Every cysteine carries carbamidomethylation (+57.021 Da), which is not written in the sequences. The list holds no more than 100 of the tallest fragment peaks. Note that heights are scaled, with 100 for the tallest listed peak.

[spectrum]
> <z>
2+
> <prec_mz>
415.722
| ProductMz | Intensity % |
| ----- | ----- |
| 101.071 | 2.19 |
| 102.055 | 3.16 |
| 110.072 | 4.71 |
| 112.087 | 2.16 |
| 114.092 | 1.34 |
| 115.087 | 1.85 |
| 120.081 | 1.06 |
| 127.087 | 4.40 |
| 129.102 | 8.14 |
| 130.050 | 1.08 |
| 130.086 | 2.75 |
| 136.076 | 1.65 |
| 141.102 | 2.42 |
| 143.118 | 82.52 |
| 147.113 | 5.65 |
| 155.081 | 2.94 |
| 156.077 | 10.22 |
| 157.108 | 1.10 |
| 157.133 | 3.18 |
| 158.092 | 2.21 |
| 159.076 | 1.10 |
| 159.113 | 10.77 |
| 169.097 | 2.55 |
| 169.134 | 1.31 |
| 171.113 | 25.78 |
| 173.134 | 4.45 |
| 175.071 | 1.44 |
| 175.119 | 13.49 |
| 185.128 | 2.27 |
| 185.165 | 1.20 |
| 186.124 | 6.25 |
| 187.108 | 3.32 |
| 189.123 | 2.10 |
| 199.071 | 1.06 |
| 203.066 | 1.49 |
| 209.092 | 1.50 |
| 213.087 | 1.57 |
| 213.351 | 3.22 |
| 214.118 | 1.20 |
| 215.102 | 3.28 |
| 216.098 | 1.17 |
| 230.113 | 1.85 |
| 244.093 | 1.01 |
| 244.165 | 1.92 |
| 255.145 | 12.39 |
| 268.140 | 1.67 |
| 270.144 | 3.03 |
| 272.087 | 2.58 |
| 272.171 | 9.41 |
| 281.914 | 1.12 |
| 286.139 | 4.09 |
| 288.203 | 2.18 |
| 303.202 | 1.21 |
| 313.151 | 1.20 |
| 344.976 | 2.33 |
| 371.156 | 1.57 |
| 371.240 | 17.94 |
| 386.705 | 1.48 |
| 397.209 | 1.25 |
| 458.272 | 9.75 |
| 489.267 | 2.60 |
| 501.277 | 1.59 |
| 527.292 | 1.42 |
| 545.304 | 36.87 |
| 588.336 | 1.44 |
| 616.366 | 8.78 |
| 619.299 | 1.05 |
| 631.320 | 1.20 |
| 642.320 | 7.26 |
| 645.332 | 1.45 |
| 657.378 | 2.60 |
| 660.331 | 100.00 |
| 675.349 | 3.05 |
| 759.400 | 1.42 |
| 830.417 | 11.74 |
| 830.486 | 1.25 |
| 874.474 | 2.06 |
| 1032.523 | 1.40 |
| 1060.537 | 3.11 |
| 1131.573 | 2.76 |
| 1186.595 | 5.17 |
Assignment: AVDSSVPR - confident, 99%
Bonds covered: 7 of 7
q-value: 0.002
Protein's organism: Homo sapiens
Peak annotations:
175.119,y1
272.171,y2
371.240,y3
458.272,y4
545.304,y5
660.331,y6
759.400,y7
171.113,b2
286.139,b3
157.108,y1-H2O
158.092,y1-NH3
255.145,y2-NH3
527.292,y5-H2O
642.320,y6-H2O
143.118,a2
159.113,internal SV-CO
169.097,internal SV-H2O
175.071,internal SS
187.108,internal SV
203.066,internal DS
215.102,internal VD
112.087,immonium R-NH3

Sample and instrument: Species: Homo sapiens. Conditions of this sample: strain: U2OS; material: cell lysate pull-down (bound fraction); extract: nanotrap immunoprecipitation. Digested with trypsin. The spectra were recorded on Q Exactive HF. These are deconvoluted peaks, so an ion of higher charge, the precursor included, can appear at its 1+ m/z.